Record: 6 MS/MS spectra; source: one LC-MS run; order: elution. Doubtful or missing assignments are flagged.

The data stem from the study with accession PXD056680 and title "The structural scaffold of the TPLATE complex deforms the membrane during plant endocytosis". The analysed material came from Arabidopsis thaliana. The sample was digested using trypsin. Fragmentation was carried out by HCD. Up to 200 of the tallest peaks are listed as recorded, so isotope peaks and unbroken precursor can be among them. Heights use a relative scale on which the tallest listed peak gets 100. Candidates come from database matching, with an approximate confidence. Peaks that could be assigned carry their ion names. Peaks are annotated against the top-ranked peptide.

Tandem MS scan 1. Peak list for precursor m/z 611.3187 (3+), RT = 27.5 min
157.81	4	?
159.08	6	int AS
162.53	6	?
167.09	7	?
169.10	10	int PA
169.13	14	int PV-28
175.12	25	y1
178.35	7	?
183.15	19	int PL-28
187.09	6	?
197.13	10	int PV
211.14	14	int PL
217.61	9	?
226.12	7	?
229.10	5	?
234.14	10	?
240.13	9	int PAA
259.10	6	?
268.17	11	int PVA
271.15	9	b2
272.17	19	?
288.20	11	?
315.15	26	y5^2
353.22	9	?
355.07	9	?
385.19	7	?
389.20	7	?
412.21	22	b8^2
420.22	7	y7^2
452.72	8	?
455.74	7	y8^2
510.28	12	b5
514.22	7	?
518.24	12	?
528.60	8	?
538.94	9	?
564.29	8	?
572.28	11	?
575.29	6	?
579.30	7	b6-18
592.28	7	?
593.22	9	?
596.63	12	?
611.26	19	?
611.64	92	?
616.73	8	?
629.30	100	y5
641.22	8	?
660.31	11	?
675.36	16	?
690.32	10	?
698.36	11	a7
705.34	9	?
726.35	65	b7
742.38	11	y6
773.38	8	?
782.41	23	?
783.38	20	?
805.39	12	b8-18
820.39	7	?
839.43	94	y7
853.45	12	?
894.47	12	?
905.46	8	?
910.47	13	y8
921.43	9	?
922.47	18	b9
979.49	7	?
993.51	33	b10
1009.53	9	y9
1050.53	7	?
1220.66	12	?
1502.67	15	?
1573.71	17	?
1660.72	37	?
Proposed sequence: NRPAASEPVAPLPAND[Carbamidomethyl]R
Estimated confidence: likely
Precursor neutral mass: 1830.934 Da

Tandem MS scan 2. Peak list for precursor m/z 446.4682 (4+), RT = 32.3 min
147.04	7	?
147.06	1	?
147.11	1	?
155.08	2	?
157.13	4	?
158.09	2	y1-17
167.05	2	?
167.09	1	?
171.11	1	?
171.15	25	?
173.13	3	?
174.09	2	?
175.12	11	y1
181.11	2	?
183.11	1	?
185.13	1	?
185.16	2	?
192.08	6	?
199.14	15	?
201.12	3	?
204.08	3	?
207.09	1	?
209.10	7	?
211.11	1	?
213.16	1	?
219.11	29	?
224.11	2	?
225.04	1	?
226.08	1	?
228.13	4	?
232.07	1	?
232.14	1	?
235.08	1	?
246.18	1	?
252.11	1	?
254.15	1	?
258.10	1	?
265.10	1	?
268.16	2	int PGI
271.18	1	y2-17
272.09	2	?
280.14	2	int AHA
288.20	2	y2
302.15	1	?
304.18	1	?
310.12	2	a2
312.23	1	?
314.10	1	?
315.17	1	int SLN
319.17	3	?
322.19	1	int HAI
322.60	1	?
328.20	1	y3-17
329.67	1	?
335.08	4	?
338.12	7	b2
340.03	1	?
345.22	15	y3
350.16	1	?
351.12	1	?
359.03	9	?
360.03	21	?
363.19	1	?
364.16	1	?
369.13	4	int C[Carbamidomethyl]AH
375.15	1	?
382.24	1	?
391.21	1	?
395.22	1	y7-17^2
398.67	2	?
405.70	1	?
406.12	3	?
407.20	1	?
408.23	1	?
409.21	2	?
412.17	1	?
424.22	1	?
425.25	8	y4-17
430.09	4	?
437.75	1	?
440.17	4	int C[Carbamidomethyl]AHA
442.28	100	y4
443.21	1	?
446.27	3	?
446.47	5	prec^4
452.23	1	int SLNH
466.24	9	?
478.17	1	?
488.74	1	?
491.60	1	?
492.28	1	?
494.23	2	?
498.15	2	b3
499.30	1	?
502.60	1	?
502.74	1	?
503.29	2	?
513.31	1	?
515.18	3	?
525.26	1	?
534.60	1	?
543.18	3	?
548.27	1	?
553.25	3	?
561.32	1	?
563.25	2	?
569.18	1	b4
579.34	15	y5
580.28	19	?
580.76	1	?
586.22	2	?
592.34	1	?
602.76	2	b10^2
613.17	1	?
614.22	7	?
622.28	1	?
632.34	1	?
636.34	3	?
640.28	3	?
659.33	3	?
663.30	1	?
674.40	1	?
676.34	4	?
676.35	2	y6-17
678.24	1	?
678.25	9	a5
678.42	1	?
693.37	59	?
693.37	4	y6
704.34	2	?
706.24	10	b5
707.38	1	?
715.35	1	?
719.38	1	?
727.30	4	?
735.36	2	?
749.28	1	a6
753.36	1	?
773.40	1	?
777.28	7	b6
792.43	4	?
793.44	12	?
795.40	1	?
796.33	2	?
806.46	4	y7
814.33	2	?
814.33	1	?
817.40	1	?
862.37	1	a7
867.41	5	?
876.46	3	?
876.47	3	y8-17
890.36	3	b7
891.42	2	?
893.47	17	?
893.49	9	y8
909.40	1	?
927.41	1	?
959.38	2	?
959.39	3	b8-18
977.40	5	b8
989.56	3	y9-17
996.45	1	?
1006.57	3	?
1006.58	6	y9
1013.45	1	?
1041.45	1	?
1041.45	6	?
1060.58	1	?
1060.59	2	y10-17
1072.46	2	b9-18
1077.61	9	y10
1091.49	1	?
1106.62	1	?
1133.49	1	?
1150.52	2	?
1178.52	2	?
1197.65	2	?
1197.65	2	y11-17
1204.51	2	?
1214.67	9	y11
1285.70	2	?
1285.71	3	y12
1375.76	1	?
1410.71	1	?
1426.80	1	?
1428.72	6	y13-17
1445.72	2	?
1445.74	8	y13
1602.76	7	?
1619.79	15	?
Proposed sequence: [Carbamyl]-YMC[Carbamidomethyl]AHAISLNHPGIR
Estimated confidence: probable
Mods: carbamylation on the N-terminus and carbamidomethylation on C3
Formula: C76H119N25O21S2
Mass error: -0.9 ppm
Precursor neutral mass: 1781.844 Da

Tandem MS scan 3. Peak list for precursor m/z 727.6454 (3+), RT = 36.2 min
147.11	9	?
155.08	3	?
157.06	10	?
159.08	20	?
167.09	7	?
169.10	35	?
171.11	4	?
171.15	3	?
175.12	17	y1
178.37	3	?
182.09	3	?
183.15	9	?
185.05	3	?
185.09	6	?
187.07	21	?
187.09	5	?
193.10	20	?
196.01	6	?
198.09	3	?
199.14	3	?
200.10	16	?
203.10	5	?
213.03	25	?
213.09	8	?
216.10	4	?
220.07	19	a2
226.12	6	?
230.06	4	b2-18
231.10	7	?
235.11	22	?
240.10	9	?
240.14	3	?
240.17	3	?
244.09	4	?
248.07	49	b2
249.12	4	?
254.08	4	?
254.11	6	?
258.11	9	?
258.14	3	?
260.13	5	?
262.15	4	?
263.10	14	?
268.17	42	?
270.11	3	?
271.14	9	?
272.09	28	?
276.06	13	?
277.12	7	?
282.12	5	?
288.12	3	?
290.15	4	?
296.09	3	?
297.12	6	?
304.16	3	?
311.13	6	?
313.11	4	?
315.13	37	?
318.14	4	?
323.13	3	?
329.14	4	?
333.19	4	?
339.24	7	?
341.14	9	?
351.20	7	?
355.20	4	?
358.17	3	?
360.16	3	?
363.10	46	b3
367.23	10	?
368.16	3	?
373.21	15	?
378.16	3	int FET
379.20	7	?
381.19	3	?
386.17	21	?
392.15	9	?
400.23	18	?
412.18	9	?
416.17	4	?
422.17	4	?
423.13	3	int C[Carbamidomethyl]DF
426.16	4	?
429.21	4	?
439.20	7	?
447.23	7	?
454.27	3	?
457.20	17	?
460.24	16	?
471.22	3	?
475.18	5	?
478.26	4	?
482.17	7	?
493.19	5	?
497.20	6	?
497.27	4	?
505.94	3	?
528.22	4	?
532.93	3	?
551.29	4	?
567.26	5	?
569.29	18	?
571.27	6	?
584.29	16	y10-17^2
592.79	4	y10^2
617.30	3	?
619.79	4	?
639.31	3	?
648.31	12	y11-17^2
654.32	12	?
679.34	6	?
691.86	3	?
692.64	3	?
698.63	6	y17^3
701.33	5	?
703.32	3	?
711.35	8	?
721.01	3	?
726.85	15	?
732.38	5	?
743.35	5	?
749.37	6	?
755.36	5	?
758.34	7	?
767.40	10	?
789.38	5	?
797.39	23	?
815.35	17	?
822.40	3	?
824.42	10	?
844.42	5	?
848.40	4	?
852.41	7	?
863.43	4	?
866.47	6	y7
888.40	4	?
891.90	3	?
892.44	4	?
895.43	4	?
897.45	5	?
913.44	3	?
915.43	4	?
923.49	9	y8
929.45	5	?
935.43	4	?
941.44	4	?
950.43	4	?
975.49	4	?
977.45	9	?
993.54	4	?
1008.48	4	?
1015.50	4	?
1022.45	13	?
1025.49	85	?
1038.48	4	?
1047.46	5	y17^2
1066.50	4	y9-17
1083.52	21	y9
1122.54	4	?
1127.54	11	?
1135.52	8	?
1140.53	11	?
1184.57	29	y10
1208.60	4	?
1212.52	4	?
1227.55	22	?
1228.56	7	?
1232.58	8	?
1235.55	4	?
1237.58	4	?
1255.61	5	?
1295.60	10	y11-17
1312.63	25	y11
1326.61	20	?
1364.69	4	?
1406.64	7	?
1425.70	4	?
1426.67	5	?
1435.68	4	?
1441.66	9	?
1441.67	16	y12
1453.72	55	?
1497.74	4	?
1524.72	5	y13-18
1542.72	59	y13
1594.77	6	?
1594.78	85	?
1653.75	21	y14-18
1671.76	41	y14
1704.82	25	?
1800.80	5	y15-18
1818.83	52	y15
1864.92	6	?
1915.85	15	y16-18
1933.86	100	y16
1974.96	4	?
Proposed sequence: SC[Carbamidomethyl]DFETEQTC[Carbamidomethyl]GLHSPEKR
Estimated confidence: likely
Precursor neutral mass: 2179.914 Da

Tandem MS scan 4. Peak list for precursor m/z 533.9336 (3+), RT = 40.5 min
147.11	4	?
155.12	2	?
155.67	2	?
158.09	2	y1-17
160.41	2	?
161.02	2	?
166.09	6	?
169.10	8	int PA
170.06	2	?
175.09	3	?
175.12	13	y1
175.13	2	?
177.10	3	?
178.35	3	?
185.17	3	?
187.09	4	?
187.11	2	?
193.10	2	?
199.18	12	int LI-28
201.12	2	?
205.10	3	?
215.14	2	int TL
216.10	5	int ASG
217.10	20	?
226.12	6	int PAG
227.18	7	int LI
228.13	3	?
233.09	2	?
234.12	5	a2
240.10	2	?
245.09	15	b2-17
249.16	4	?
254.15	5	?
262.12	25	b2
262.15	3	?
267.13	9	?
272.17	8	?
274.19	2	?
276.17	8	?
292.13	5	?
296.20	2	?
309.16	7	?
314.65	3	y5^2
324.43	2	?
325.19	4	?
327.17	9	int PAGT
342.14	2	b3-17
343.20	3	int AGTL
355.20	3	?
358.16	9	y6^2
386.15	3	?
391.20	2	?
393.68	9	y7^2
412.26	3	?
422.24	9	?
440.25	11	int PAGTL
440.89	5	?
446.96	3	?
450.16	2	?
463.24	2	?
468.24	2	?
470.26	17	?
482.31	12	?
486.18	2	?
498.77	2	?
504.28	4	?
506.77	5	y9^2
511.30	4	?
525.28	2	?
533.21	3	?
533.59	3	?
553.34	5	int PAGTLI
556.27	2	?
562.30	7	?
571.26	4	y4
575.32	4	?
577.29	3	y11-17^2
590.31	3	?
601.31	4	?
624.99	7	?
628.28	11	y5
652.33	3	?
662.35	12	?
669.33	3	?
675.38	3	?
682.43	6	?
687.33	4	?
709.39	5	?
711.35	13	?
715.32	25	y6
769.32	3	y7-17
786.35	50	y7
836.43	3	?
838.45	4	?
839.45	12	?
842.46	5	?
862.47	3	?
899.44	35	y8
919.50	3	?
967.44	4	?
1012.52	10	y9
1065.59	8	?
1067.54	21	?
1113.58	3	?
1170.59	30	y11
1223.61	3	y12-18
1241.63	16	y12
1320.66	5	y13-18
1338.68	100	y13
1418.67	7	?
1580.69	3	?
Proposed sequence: FNPAGTLIASGSH[Carbamidomethyl]DR
Estimated confidence: likely
Runners-up: FNPAGTLIASGSHD[Carbamidomethyl]R (unlikely)
The site of the modification is ambiguous.
Precursor neutral mass: 1598.779 Da

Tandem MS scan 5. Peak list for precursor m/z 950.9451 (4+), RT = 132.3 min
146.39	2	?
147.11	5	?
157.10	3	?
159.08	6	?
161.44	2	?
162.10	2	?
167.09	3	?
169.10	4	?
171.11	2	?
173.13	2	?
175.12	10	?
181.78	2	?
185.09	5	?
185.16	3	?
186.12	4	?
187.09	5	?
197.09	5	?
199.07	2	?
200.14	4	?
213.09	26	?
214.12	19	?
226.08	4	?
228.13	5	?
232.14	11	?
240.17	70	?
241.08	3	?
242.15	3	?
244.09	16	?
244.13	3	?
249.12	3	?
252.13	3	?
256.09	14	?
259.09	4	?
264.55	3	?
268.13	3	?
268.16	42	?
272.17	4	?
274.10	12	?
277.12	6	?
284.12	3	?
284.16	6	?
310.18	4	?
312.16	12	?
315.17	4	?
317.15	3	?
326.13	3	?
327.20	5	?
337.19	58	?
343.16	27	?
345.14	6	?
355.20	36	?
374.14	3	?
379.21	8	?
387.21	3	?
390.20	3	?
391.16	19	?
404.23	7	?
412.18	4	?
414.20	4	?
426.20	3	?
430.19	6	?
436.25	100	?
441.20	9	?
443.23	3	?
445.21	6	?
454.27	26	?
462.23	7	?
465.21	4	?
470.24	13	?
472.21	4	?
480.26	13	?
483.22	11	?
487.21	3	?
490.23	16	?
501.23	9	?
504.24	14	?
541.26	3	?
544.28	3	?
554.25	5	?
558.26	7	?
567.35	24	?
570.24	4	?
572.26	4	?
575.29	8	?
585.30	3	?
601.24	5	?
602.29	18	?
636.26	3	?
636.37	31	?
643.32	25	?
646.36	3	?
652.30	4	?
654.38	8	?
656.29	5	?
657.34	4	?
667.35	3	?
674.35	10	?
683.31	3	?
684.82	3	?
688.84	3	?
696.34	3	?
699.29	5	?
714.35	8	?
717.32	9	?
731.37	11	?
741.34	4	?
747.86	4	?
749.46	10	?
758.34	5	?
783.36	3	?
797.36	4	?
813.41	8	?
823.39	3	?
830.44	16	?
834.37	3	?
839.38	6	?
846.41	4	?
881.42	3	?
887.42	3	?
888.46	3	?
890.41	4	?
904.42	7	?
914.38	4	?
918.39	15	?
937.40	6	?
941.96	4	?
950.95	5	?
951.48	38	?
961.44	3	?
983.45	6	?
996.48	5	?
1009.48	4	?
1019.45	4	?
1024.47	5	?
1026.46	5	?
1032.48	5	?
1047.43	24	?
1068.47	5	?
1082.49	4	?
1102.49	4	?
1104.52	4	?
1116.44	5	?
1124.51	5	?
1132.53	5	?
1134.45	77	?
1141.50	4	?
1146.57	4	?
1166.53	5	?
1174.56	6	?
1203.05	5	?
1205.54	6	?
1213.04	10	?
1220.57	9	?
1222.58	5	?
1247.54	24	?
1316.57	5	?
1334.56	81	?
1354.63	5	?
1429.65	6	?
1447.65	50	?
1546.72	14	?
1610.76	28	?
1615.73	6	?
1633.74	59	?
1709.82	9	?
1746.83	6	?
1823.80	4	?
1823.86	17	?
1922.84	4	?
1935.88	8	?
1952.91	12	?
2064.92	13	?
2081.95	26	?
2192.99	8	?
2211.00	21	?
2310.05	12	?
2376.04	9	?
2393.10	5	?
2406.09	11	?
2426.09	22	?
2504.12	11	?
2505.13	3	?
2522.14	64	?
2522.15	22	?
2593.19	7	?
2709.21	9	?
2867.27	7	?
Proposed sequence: no reliable match
Precursor neutral mass: 3799.751 Da

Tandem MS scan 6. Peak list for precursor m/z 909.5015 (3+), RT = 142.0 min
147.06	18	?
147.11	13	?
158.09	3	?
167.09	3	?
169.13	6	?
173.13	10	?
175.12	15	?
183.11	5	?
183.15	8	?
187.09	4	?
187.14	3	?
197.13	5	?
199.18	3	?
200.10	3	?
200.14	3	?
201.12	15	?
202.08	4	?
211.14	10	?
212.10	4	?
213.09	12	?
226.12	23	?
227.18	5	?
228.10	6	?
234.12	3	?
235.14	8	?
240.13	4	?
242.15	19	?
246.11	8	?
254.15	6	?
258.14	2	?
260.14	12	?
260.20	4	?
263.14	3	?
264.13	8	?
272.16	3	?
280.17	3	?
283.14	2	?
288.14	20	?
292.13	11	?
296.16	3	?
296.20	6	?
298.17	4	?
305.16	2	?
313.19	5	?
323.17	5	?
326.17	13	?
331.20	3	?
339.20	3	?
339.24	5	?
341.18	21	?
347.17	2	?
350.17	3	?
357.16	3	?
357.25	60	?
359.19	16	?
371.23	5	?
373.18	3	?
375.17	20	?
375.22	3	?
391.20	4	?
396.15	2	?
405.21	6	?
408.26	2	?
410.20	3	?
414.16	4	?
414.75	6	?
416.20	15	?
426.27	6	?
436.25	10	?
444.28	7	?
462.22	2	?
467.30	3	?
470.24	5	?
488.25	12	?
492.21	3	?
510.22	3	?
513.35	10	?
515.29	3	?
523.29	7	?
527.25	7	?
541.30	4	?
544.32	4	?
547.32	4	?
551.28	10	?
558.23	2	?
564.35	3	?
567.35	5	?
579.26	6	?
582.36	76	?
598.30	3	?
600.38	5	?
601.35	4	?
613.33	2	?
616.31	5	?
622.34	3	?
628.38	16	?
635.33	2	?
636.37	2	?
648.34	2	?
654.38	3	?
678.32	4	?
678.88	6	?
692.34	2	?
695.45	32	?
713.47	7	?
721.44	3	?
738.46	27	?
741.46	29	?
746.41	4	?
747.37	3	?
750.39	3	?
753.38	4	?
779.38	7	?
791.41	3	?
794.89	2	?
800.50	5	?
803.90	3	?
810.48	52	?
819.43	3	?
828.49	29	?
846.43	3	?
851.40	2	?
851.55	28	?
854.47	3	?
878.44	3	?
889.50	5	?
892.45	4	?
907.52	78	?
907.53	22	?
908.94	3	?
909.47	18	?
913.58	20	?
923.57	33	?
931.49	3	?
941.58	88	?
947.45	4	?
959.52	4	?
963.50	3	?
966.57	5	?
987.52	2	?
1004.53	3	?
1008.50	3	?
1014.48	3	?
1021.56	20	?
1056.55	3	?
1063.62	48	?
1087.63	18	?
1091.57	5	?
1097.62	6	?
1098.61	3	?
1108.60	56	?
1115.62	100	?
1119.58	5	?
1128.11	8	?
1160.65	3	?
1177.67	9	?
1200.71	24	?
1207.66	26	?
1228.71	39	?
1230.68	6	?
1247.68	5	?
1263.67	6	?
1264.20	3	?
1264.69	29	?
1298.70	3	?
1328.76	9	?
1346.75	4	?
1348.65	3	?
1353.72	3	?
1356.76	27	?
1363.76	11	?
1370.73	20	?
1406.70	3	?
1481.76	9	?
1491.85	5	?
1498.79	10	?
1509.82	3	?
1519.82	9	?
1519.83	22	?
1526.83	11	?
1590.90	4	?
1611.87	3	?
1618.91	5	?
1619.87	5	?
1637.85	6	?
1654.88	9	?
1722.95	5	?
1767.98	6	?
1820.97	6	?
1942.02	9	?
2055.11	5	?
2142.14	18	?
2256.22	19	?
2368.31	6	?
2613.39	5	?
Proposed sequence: no reliable match
Precursor neutral mass: 2725.483 Da